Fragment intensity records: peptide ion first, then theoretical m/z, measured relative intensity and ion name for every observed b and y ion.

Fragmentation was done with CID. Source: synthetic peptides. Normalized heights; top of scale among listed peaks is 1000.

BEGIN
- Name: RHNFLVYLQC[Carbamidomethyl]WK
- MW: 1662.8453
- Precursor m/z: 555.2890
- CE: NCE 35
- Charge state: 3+
ProductMz, Height, ion
204.61, 20, b3(2+)
278.14, 290, b4(2+)
294.17, 30, b2
311.14, 40, y4(2+)
333.19, 50, y2
334.68, 460, b5(2+)
367.69, 100, y5(2+)
384.22, 1000, b6(2+)
408.21, 70, b3
449.22, 700, y6(2+)
465.75, 950, b7(2+)
493.22, 260, y3
498.75, 190, y7(2+)
522.29, 510, b8(2+)
586.32, 160, b9(2+)
621.28, 730, y4
666.34, 150, b10(2+)
668.36, 510, b5
685.85, 10, y10(2+)
734.37, 470, y5
759.38, 320, b11(2+)
767.43, 600, b6
897.43, 800, y6
930.49, 130, b7
996.50, 280, y7
1043.58, 20, b8
1109.58, 20, y8
END

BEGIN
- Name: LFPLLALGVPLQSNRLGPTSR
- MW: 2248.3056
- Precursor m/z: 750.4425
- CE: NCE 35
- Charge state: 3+
ProductMz, Height, ion
584.38, 94, b5
655.42, 125, b6
712.90, 344, y13(2+)
741.41, 1000, y14(2+)
768.50, 250, b7
797.95, 312, y15(2+)
825.52, 94, b8
833.47, 375, y16(2+)
890.02, 94, y17(2+)
924.59, 62, b9
946.56, 31, y18(2+)
995.08, 719, y19(2+)
END

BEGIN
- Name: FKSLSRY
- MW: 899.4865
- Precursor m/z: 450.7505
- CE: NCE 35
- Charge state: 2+
ProductMz, Height, ion
182.08, 20, y1
276.17, 270, b2
360.21, 60, b6(2+)
363.20, 30, b3
377.22, 110, y6(2+)
425.21, 70, y3
476.29, 10, b4
538.30, 120, y4
625.33, 1000, y5
719.42, 20, b6
END

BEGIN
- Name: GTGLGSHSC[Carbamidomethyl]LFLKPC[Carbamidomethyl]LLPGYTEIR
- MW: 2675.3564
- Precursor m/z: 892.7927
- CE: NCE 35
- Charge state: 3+
ProductMz, Height, ion
288.20, 50, y2
418.22, 10, y7(2+)
474.76, 20, y8(2+)
485.72, 20, b10(2+)
518.29, 20, y4
559.26, 10, b11(2+)
610.29, 40, b7
611.32, 30, y10(2+)
659.84, 370, y11(2+)
679.85, 60, b13(2+)
681.36, 20, y5
697.33, 40, b8
723.89, 250, y12(2+)
728.37, 40, b14(2+)
738.38, 50, y6
780.43, 70, y13(2+)
808.39, 40, b15(2+)
835.43, 1000, y7
853.97, 110, y14(2+)
857.36, 60, b9
864.93, 80, b16(2+)
910.51, 30, y15(2+)
921.47, 240, b17(2+)
948.51, 200, y8
970.44, 110, b10
990.53, 110, y16(2+)
998.51, 10, b19(2+)
1034.04, 220, y17(2+)
1061.60, 90, y9
1080.04, 10, b20(2+)
1102.57, 180, y18(2+)
1117.51, 200, b11
1130.57, 20, b21(2+)
1146.09, 40, y19(2+)
1174.60, 340, y20(2+)
1195.09, 230, b22(2+)
1221.63, 60, y10
1230.59, 540, b12
1251.63, 30, b23(2+)
1259.65, 20, y22(2+)
1310.17, 10, y23(2+)
1318.68, 780, y11
1358.69, 180, b13
1446.78, 20, y12
END

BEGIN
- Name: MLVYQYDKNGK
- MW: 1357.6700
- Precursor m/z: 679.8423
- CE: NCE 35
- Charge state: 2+
ProductMz, Height, ion
204.13, 41, y2
245.13, 449, b2
318.18, 143, y3
344.20, 224, b3
362.68, 41, y6(2+)
426.71, 102, y7(2+)
446.27, 367, y4
507.26, 245, b4
508.25, 326, y8(2+)
521.26, 82, b8(2+)
557.78, 714, y9(2+)
561.30, 265, y5
578.28, 122, b9(2+)
606.79, 428, b10(2+)
614.32, 367, y10(2+)
635.32, 510, b5
724.36, 551, y6
798.39, 122, b6
852.42, 347, y7
913.41, 163, b7
1015.48, 1000, y8
1041.51, 61, b8
1114.55, 408, y9
1155.55, 61, b9
1212.57, 163, b10
1227.64, 41, y10
END

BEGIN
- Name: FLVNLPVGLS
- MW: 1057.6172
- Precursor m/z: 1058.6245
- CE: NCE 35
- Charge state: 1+
ProductMz, Height, ion
375.22, 30, y4
472.28, 640, y5
474.27, 10, b4
585.36, 90, y6
587.36, 170, b5
684.41, 40, b6
699.40, 70, y7
783.48, 180, b7
798.47, 50, y8
840.50, 160, b8
953.58, 1000, b9
END

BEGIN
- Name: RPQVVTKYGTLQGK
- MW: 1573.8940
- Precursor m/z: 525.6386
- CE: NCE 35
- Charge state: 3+
ProductMz, Height, ion
204.13, 95, y2
241.15, 24, b4(2+)
254.16, 48, b2
290.68, 24, b5(2+)
332.19, 71, y3
341.21, 119, b6(2+)
382.22, 71, b3
383.71, 119, y7(2+)
405.25, 48, b7(2+)
445.28, 119, y4
447.76, 286, y8(2+)
481.29, 381, b4
486.78, 452, b8(2+)
498.28, 357, y9(2+)
515.30, 167, b9(2+)
546.32, 167, y5
547.81, 71, y10(2+)
565.82, 71, b10(2+)
580.36, 571, b5
603.35, 881, y6
622.36, 119, b11(2+)
661.38, 48, y12(2+)
681.40, 714, b6
686.39, 167, b12(2+)
709.90, 119, y13(2+)
714.90, 71, b13(2+)
766.41, 1000, y7
809.50, 405, b7
894.50, 95, y8
995.55, 71, y9
END